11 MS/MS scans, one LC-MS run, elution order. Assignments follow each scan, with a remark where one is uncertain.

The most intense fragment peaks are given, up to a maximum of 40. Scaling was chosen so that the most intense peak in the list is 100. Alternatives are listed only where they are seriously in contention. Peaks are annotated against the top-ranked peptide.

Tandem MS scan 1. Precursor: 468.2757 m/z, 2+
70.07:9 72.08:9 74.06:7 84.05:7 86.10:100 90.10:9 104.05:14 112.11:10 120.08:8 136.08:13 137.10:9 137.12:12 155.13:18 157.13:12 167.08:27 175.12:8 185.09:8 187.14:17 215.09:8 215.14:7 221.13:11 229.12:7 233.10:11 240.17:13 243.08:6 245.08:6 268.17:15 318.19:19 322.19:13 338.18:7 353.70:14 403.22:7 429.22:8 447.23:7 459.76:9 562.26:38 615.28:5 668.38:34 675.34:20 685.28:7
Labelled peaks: -
Interpretation: unidentified

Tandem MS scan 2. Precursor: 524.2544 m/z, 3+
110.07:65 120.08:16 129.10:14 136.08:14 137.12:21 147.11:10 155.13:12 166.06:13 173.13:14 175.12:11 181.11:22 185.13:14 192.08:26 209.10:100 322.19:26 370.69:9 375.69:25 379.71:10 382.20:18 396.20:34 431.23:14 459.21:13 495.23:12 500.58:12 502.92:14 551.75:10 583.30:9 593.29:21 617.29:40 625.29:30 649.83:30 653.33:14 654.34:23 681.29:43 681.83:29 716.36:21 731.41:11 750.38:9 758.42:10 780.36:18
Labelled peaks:
ion	m/z
y1	185.13
y3	495.23
y5	681.29
y6	780.36
y7^2	459.21
y9^2	551.75
y10^2	625.29
y11^2	681.83
y12^3	500.58
b2	209.10
b3	322.19
b6	654.34
b7^2	396.20
y3-CH4SO	431.23
y5-CH4SO	617.29
y6-CH4SO	716.36
y10-CH4SO^2	593.29
y11-CH4SO^2	649.83
a2	181.11
precursor-CH4SO^3	502.92
immonium H	110.07
immonium F	120.08
immonium Y	136.08
Interpretation: AHIFGQHVADYM(+15.99)R(+10.01) (0.99)
Elemental formula: C63[13C]6H101N17[15N]4O19S | Bonds covered: 9 of 12 | Species: Drosophila melanogaster | Order not shown by the fragments: G5-Q6, A9-D10, Y11-M12

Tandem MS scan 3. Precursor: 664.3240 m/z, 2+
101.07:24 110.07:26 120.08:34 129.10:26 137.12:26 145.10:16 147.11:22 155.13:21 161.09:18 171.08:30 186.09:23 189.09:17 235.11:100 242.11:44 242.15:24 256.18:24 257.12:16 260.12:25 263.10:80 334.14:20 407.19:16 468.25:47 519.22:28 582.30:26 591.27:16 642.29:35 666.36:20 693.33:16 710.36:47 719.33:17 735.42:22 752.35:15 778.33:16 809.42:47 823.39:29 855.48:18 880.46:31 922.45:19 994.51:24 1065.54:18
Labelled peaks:
ion	m/z
y1	155.13
y2	256.18
y4	468.25
y5	582.30
y6	710.36
y7	809.42
y8	880.46
y9	994.51
y10	1065.54
b2	263.10
b3	334.14
b5	519.22
y1-H2O	137.12
y6-NH3	693.33
a2	235.11
internal AN	186.09
internal ANA	257.12
immonium Q	101.07
immonium F	120.08
Interpretation: DFANAVQNPDTK(+8.01) (0.99)
Elemental formula: C50[13C]6H86N14[15N]2O21 | Bonds covered: 9 of 11 | Species: Drosophila melanogaster | Order not shown by the fragments: D1-F2, P9-D10

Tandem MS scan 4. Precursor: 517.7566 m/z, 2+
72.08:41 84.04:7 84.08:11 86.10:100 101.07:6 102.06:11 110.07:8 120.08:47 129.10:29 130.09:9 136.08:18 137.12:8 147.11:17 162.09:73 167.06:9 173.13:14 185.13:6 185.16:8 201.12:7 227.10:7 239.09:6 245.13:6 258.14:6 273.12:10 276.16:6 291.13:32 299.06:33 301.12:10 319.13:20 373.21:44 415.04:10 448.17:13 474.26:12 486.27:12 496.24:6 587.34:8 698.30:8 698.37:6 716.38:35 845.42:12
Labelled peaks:
ion	m/z
y1	147.11
y2	276.16
y3	373.21
y4	474.26
y5	587.34
y6	716.38
y7	845.42
b2	319.13
b3	448.17
y1-H2O	129.10
y1-NH3	130.09
y2-H2O	258.14
y6-H2O	698.37
b2-H2O	301.12
a1	162.09
a2	291.13
internal PE	227.10
immonium E-H2O	84.04
immonium K-NH3	84.08
immonium L/I	86.10
immonium E	102.06
immonium F	120.08
Interpretation: (+42.01)-FEELTPEK (0.85); else none of these (0.15)
Elemental formula: C47H71N9O17 | Bonds covered: 7 of 7 | Order not shown by the fragments: none

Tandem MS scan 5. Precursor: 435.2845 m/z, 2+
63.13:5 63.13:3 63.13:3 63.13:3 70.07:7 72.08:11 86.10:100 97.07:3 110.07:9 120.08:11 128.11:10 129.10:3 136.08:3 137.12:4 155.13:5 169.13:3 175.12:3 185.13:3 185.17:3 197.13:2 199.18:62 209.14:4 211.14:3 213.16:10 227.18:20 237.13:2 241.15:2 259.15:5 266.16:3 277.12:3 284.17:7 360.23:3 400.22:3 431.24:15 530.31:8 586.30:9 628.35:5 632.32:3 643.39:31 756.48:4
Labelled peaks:
ion	m/z
y1	155.13
y2	284.17
y3	431.24
y4	530.31
y5	643.39
y6	756.48
b2	227.18
y1-H2O	137.12
y2-H2O	266.16
a2	199.18
internal LV-CO	185.17
internal LV	213.16
internal FE	277.12
internal LVF	360.23
immonium V	72.08
immonium L/I	86.10
immonium F	120.08
Interpretation: LILVFEK(+8.01) (0.99)
Elemental formula: C37[13C]6H72N6[15N]2O10 | Bonds covered: 6 of 6 | Species: Drosophila melanogaster | Order not shown by the fragments: none

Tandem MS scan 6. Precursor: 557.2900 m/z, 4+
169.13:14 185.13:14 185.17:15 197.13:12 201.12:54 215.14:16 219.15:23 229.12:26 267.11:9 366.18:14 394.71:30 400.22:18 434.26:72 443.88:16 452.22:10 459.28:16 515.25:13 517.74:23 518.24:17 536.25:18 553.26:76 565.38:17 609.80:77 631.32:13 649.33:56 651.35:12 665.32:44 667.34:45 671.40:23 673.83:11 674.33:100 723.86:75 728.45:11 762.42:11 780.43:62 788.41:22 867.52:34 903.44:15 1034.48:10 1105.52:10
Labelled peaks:
ion	m/z
y1	185.13
y3	400.22
y4	515.25
y5	651.35
y6	788.41
y6^2	394.71
y7	903.44
y7^2	452.22
y8	1034.48
y8^2	517.74
y9	1105.52
y9^2	553.26
y10^2	609.80
y11^2	674.33
y12^2	723.86
b2	267.11
b3	366.18
b6	667.34
b7	780.43
y11-H2O^2	665.32
b5-H2O	536.25
b6-H2O	649.33
b7-H2O	762.42
internal VT	201.12
internal VE	229.12
Interpretation: EHVTSILVEIAMDHK(+8.01)DSQR(+10.01) (0.99)
Elemental formula: C81[13C]12H154N22[15N]6O32S | Bonds covered: 14 of 18 | Order not shown by the fragments: E1-H2, T4-I6, S17-Q18

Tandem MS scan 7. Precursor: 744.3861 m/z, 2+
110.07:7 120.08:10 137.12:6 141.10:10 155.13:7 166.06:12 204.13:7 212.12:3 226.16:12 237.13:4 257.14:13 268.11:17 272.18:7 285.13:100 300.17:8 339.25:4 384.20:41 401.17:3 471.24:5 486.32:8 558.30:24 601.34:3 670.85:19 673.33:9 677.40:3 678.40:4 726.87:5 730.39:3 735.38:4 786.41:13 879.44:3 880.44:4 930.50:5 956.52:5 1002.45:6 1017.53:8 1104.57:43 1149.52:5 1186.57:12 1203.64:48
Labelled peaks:
ion	m/z
y1	155.13
y2	226.16
y3	339.25
y4	486.32
y5	601.34
y6	730.39
y8	930.50
y9	1017.53
y10	1104.57
y11	1203.64
y12^2	670.85
b2	285.13
b3	384.20
b4	471.24
b9	1002.45
b10	1149.52
y1-H2O	137.12
a2	257.14
precursor-H2O^2	735.38
internal HV	237.13
immonium H	110.07
immonium F	120.08
Interpretation: FHVSSSLEDFIAK(+8.01) (0.99)
Elemental formula: C62[13C]6H102N14[15N]2O21 | Bonds covered: 11 of 12 | Order not shown by the fragments: S6-L7

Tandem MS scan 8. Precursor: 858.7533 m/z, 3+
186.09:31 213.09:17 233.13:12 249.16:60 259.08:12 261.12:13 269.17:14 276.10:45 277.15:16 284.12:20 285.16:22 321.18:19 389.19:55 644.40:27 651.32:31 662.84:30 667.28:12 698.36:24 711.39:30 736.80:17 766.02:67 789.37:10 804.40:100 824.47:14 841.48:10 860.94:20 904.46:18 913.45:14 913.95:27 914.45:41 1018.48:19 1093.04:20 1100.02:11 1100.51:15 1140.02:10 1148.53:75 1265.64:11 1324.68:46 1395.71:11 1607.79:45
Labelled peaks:
ion	m/z
y3	321.18
y6	644.40
y12	1324.68
y12^2	662.84
y13	1395.71
y13^2	698.36
y15	1607.79
y15^2	804.40
y16^2	860.94
y17^2	904.46
y20^2	1093.04
b2	276.10
b3	389.19
b5	667.28
b2-NH3	259.08
b7-CH4SO	789.37
internal PD	213.09
internal LY-CO	249.16
internal LY	277.15
internal PDA	284.12
Interpretation: M(+15.99)QLYDVSLPDAPTDETHPLISSK as its M+1 isotope (0.90)
Elemental formula: C112H177N27O40S | Bonds covered: 10 of 22 | Species: Drosophila melanogaster | Order not shown by the fragments: M1-Q2, Y4-D5, P9-D10, P12-H17, P18-I20, S21-K23

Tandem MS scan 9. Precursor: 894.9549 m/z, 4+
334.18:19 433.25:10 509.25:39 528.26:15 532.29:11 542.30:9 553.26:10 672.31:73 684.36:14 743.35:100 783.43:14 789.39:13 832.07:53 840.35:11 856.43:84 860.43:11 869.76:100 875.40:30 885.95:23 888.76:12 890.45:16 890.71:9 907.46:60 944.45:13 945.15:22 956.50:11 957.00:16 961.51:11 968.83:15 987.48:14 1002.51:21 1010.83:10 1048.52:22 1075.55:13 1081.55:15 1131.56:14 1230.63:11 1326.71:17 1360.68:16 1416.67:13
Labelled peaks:
ion	m/z
y4	509.25
y5	672.31
y6	743.35
y7	856.43
y24^3	944.45
y26^3	1010.83
y27^3	1048.52
y28^3	1081.55
b3	334.18
b4	433.25
b22^3	832.07
b23^3	869.76
b24^2	1360.68
b24^3	907.46
b25^3	945.15
b26^3	968.83
b13-H2O^2	684.36
precursor-NH3^4	890.45
Interpretation: YGIVIAKPLEGEDM(+15.99)ERPPHSEELLLAYGYNR as its M+1 isotope (0.90)
Elemental formula: C160H247N41O50S | Bonds covered: 10 of 30 | Species: Drosophila melanogaster | Order not shown by the fragments: Y1-I3, A6-K7, P8-E22, G28-R31

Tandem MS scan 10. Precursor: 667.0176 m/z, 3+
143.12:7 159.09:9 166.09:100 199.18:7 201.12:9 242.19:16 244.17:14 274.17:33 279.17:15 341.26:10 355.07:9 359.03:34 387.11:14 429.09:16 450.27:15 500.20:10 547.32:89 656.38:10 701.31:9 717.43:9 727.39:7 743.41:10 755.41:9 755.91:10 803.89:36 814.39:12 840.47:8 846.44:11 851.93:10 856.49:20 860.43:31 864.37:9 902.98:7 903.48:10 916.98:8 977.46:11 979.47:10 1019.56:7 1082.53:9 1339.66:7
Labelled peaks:
ion	m/z
y1	166.09
y2	279.17
y8	979.47
b2	242.19
b3	341.26
b5	656.38
b6	743.41
b7	856.49
b8	1019.56
b13^2	803.89
b14^2	860.43
b15^2	916.98
y7-H2O	846.44
b14-NH3^2	851.93
internal SL	201.12
immonium W	159.09
Interpretation: LKVWESLYDDNKDLLF as its M+1 isotope (0.99)
Elemental formula: C94H140N20O28 | Bonds covered: 9 of 15 | Species: Drosophila melanogaster | Order not shown by the fragments: L1-K2, W4-E5, D9-D13

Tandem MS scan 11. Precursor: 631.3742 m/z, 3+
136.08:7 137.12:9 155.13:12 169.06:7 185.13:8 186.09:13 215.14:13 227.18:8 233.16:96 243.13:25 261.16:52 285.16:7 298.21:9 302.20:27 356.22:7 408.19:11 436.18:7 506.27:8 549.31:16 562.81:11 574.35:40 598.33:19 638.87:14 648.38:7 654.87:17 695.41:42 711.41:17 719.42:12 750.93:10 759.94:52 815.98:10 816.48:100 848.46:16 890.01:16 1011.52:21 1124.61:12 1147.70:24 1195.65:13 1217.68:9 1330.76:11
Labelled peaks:
ion	m/z
y1	155.13
y2	302.20
y9	1147.70
y9^2	574.35
y10^2	638.87
y11^2	695.41
y12^2	759.94
y13^2	816.48
y14^2	890.01
b2	261.16
y1-H2O	137.12
y12-H2O^2	750.93
a2	233.16
internal LE-CO	215.14
internal II	227.18
internal LE	243.13
internal LEL	356.22
Interpretation: LFLELEPQLR(+10.01)DIIFK(+8.01) (0.99)
Elemental formula: C78[13C]12H144N14[15N]6O23 | Bonds covered: 8 of 14 | Species: Drosophila melanogaster | Order not shown by the fragments: P7-I13

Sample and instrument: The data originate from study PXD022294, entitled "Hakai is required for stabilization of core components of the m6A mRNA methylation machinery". The sample was obtained from Drosophila melanogaster. The study asks how the E3 ubiquitin ligase Hakai contributes to the m6A mRNA methyltransferase complex in Drosophila S2R+ cells. Proteome analyses compared Hakai-depleted cells with lacZ dsRNA control cells using SILAC forward and reverse label swaps, and label-free proteomes were acquired for control knockdowns. Sample conditions: strain: S2R+; material: cells; silac mix: Hakai knockdown (heavy) vs lacZ control knockdown (light), forward. The protease used was trypsin. Spectra were recorded on Q Exactive Plus using HCD fragmentation.